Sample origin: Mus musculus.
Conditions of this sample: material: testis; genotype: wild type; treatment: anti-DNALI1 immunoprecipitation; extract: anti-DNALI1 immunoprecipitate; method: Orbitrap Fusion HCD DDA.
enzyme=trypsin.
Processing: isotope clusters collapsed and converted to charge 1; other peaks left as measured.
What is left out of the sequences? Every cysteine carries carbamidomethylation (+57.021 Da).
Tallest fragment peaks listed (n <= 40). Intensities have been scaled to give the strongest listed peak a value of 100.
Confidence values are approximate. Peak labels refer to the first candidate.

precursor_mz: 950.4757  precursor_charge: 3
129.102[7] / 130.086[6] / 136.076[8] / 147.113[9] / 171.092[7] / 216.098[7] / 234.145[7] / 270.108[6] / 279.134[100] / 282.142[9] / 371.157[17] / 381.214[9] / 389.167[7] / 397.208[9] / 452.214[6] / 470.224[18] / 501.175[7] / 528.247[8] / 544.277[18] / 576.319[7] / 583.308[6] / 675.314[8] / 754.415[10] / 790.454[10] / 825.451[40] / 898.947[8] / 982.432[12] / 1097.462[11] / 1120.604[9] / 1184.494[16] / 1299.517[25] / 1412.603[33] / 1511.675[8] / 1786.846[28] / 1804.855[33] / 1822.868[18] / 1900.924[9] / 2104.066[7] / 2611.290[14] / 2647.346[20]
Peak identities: no assignments
Sequence: none found